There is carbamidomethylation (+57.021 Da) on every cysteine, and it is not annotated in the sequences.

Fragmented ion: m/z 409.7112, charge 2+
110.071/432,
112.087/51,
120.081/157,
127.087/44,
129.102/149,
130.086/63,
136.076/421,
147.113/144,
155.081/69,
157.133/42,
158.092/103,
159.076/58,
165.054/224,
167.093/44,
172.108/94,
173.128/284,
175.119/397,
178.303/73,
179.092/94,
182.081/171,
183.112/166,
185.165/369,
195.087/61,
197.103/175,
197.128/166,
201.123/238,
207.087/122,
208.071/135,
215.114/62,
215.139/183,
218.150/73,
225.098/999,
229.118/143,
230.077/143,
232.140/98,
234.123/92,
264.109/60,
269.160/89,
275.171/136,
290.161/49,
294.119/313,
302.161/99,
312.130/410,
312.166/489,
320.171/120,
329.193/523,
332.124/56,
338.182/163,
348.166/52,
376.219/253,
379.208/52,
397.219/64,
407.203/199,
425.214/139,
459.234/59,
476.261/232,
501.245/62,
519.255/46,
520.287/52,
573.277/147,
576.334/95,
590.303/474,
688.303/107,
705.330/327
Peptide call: LDNFPGR (confidence 0.99)
Modifications: none; Monoisotopic mass: 817.4083 Da; Intensity explained: 32%; Bond coverage: 6 of 6; Observed mass: 817.408 Da
Fragment ions: 112.09 = R-NH3 immonium; 120.08 = F immonium; 158.09 = y1-NH3; 175.12 = y1; 201.12 = a2; 215.11 = y2-NH3; 229.12 = b2; 232.14 = y2; 312.17 = y3-NH3; 329.19 = y3; 459.23 = y4-NH3; 476.26 = y4; 573.28 = y5-NH3; 590.30 = y5; 688.30 = y6-NH3; 705.33 = y6

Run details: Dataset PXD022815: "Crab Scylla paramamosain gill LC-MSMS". Organism: Scylla paramamosain. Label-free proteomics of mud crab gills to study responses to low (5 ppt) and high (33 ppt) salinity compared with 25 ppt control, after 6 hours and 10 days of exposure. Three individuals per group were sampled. The protein sample was treated with trypsin for digestion. Spectra from Orbitrap Fusion Lumos, fragmentation method HCD.